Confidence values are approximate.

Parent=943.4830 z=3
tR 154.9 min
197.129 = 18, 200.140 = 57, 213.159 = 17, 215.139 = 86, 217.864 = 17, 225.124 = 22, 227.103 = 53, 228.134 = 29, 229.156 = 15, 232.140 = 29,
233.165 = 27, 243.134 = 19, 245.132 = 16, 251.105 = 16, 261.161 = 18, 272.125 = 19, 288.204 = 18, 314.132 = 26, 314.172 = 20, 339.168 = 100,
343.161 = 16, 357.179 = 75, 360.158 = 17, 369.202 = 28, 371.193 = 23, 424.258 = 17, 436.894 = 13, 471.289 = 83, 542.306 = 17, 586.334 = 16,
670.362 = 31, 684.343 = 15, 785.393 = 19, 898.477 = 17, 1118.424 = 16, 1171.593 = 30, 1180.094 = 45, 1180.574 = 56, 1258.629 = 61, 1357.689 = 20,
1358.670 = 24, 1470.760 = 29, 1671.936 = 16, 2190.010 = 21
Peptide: ELNIDSEEVESLLVSC[+57.0215]ILDSTIHGR (prob. 99%)
Monoisotopic mass: 2827.3910 Da; Intensity explained: 55%; Bonds covered: 12 of 24; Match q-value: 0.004; From protein: COP9 signalosome complex subunit 2 (NEMVEDRAFT_v1g160233, A7RLS7); Protein positions: 365-389; Species: Nematostella vectensis
Fragment assignments: internal LN-CO 200.14 | internal LV 213.16 | a(2) 215.14 | b(2)-H2O 225.12 | internal LN 228.13 | y(2) 232.14 | b(2) 243.13 | b(3)-H2O 339.17 | internal NID 343.16 | b(3) 357.18 | y(3) 369.20 | y(6) 670.36 | y(7) 785.39 | y(8) 898.48 | y(10) 1171.59 | y(21)++ 1180.09 | y(11) 1258.63 | y(12) 1357.69 | y(13) 1470.76

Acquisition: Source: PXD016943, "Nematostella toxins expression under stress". The sample material stems from Nematostella vectensis. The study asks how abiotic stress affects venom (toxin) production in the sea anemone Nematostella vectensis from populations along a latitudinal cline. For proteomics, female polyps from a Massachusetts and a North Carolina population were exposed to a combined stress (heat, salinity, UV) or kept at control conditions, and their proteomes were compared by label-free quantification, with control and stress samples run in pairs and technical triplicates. Sample conditions: material: whole polyps (3 females pooled); strain: North Carolina population; treatment: control (20 °C, normal conditions). The sample was digested using trypsin. Instrument used: Q Exactive. Fragmentation used: HCD.